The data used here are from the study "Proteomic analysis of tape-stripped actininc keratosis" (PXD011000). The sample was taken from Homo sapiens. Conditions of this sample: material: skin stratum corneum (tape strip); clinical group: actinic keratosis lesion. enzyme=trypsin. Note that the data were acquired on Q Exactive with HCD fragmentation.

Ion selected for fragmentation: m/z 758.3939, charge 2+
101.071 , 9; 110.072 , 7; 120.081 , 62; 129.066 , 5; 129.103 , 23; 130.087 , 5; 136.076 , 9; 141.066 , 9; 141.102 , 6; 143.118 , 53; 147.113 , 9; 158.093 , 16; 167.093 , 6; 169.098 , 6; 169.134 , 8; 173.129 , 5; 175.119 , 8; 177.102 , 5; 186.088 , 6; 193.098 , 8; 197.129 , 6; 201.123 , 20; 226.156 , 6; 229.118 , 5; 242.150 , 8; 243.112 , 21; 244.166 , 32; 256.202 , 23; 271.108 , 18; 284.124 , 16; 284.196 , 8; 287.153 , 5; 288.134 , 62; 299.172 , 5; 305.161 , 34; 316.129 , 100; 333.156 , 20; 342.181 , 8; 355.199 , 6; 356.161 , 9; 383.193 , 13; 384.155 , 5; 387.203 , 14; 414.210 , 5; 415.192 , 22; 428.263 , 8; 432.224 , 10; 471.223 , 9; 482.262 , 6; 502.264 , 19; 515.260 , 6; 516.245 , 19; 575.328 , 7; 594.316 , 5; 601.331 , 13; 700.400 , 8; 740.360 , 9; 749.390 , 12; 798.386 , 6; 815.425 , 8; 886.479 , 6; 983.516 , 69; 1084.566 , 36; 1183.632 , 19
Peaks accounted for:
immonium Q 101.071
immonium F 120.081
y1-H2O 129.103
y1-NH3 130.087
internal-PA-CO 141.102
y1 147.113
a1 158.093
internal-PA 169.098
internal-VT-CO 173.129
b1 186.088
internal-VT 201.123
y2-H2O 226.156
y2 244.166
internal-PAD 284.124
a2 305.161
b2-NH3 316.129
b2 333.156
internal-PADV 383.193
b3-H2O 414.210
b3 432.224
internal-PADVV 482.262
y5 502.264
b4-H2O 515.260
b4-NH3 516.245
y6 601.331
y7 700.400
parent-H2O(2+) 749.390
b7-H2O 798.386
y8 815.425
y10 983.516
y11 1084.566
y12 1183.632
First choice: (cam)-QFVTPADVVSGNPK (uncertain)